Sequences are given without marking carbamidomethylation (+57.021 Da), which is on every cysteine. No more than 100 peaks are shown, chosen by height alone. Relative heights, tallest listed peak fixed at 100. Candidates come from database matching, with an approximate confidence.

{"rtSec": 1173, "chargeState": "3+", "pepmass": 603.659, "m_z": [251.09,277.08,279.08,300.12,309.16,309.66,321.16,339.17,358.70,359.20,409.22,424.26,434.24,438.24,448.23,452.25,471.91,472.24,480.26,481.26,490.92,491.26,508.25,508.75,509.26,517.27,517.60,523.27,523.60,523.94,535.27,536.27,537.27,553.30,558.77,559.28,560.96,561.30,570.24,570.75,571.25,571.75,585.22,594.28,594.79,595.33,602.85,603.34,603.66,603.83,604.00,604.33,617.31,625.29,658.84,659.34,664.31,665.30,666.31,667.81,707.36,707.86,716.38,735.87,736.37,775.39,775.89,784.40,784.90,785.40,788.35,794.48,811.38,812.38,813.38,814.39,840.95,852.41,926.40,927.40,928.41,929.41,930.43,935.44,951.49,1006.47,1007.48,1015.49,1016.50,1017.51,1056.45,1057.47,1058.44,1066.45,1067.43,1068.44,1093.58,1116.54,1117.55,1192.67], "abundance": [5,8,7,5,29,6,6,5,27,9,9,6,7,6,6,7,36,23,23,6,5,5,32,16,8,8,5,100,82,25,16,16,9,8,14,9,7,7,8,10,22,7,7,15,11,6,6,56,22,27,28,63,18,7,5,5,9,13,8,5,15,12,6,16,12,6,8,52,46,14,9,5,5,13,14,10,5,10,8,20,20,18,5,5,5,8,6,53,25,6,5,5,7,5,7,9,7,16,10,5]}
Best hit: KLPGPSLTPSDVHAYAR (secure)
Intensity explained: 56%
Backbone bonds with an ion: 11 of 16
Source protein: glutathione transferase (MXAN_1427, Q1DCD9)
Organism: Myxococcus xanthus
Neutral mass: 1807.955 Da
Fragment matches: 300.12 = int PSD, 309.16 = y5^2, 309.66 = y5^2 iso1, 339.17 = int PGPS, 358.70 = y6^2, 359.20 = y6^2 iso1, 409.22 = y3, 452.25 = int PGPSL, 480.26 = y4, 481.26 = y4 iso1, 508.25 = y9^2, 508.75 = y9^2 iso1, 523.27 = y15^3, 523.60 = y15^3 iso1, 523.94 = y15^3 iso2, 553.30 = int PGPSLT, 558.77 = y10^2, 559.28 = y10^2 iso1, 560.96 = y16^3, 561.30 = y16^3 iso1, 603.66 = prec^3, 604.00 = prec^3 iso1, 617.31 = y5, 658.84 = y12^2, 659.34 = y12^2 iso1, 707.36 = y13^2, 707.86 = y13^2 iso1, 716.38 = y6, 735.87 = y14^2, 736.37 = y14^2 iso1, 775.39 = y15-H2O^2, 775.89 = y15-NH3^2, 784.40 = y15^2, 784.90 = y15^2 iso1, 785.40 = y15^2 iso2, 794.48 = b8, 840.95 = y16^2, 1015.49 = y9, 1016.50 = y9 iso1, 1017.51 = y9 iso2, 1093.58 = b11, 1116.54 = y10, 1117.55 = y10 iso1, 1192.67 = b12

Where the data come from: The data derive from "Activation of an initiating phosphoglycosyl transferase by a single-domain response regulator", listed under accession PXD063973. The origin of the sample is Myxococcus xanthus DK 1622. The proteins underwent trypsin digestion. Setup: Orbitrap Exploris 480, HCD.